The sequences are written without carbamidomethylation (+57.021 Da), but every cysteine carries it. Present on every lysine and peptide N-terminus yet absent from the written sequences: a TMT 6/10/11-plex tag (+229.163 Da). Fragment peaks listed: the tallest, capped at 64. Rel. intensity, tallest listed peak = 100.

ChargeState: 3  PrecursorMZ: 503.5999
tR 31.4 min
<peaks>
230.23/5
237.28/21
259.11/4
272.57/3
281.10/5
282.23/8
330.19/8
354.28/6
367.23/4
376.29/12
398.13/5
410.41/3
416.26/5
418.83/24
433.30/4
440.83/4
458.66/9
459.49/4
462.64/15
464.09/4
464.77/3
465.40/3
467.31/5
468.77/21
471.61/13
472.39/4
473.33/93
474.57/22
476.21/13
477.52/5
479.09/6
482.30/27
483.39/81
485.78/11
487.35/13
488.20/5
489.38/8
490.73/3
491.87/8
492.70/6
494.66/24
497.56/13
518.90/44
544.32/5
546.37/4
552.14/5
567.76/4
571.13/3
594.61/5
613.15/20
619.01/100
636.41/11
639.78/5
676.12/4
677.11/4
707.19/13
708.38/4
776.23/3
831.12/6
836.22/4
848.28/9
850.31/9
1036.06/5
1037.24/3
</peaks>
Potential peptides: {"M[+15.9949]MQAEEAPK": "moderate", "MM[+15.9949]QAEEAPK": "very low"}
The doubt is over which residue is modified.
Source protein: Calcium-transporting ATPase type 2C member 1 (ATP2C1, P98194)
Matched peaks (first sequence): {"y2 2+": 237.28, "b4 2+": 354.28, "y1": 376.29, "b5 2+": 418.83, "y2": 473.33, "b6 2+": 483.39, "parent-H2O 3+": 497.56, "b7 2+": 518.90, "y3": 544.32, "b3": 636.41, "b4": 707.19, "b4 iso1": 708.38}

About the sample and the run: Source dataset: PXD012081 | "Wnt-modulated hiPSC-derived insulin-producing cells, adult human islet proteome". Organism(s): Homo sapiens. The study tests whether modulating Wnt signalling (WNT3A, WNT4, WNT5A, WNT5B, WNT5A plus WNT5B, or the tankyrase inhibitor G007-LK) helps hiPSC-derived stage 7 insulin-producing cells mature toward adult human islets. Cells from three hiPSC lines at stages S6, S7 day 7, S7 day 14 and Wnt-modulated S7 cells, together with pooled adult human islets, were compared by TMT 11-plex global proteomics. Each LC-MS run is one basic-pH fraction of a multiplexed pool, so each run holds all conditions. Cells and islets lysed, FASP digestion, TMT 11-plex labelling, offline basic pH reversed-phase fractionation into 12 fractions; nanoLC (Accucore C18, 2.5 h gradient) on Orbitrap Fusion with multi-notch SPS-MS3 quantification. Sample conditions: run type: fraction series; material: hiPSC-derived pancreatic endocrine cells and adult pancreatic islets (mixed in TMT pool); extract: basic pH reversed-phase peptide fraction. The protease used was trypsin. Precursors were fragmented using CID; instrument: Orbitrap Fusion. Fragments were measured at unit resolution, so match them within 0.5 m/z.